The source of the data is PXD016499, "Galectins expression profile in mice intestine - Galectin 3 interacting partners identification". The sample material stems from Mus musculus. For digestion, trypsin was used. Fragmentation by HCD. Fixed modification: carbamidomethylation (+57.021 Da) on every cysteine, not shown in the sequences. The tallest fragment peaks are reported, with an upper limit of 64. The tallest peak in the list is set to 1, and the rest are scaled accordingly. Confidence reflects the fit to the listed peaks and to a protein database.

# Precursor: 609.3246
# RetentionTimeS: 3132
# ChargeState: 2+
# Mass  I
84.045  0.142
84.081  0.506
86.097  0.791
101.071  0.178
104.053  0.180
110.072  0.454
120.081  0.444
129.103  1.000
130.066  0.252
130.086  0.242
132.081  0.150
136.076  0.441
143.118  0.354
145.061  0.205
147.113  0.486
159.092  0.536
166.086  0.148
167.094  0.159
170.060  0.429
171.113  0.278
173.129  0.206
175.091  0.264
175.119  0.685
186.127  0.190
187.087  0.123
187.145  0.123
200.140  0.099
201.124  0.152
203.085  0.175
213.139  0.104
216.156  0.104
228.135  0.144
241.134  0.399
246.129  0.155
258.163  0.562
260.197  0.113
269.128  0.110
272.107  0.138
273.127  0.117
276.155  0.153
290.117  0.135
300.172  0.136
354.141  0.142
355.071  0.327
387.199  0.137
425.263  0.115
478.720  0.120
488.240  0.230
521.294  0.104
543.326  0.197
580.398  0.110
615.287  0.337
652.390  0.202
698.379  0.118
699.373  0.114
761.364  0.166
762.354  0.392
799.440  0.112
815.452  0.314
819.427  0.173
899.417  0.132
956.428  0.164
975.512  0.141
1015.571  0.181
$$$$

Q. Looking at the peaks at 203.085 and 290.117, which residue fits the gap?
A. Gap: 87.032 | Match: serine (S) | Residue mass: 87.032

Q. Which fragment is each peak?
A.
* 175.12 = y1
* 425.26 = y3
* 652.39 = y5
* 815.45 = y6
* 1015.57 = y8
* 203.09 = b2
* 290.12 = b3
* 272.11 = b3-18
* 175.09 = a2
* 86.10 = imm. L/I
* 104.05 = imm. M
* 110.07 = imm. H
* 136.08 = imm. Y

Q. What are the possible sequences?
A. MASLYNIHLR
Estimated probability: 99%

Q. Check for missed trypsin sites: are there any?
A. No, none.

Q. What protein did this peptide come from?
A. Molybdenum cofactor sulfurase (Mocos, Q14CH1), residues 410 to 419.

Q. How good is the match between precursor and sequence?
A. The computed m/z is 609.3266; the error is therefore -3.3 ppm.

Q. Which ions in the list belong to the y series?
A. y1, y3, y5, y6 and y8.